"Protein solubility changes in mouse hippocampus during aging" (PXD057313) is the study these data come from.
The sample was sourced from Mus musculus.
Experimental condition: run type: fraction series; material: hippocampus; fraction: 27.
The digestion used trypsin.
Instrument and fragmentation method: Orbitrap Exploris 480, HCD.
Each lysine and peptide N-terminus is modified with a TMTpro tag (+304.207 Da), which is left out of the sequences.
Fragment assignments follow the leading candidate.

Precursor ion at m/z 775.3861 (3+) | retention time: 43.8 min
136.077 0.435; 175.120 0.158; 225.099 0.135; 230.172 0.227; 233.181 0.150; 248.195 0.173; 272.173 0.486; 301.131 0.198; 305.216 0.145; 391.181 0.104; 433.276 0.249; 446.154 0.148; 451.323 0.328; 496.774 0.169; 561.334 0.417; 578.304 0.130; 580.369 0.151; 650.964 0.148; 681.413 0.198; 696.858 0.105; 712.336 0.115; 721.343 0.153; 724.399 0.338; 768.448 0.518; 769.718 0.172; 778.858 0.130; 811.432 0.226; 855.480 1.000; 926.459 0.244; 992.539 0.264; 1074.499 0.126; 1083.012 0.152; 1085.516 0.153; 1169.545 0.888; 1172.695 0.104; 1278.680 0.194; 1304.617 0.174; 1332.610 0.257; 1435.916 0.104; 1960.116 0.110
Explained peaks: y1+ +K (451.323) | y2+ +E (580.369) | y3+ +T (681.413) | y4+ +S (768.448) | y5+ +S (855.480) | y6+ +H (992.539) | y6++ (496.774) | y7++ +Y (578.304) | b1+ +Q (433.276) | b2+ +Q (561.334) | b3+ +Y (724.399) | b4+ +S (811.432) | b5+ +D (926.459) | b7+ +QD (1169.545) | b8+ +Y (1332.610) | b10++ +HS (778.858) | a8+ (1304.617) | internal HS (225.099) | internal YH (301.131) | internal SDQD (446.154) | imm(Y) (136.077) | cleaved tag (305.216)
Call: QQYSDQDYHSSTEK (prob. 99%)
Mods: only the fixed ones
Molecular formula: C87[13C]14H152N22[15N]4O36
Calculated mass: 2323.1214 Da
Error: +6.5 ppm
Cleavages seen: 12 of 13
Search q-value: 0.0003
Measured neutral mass: 2323.136 Da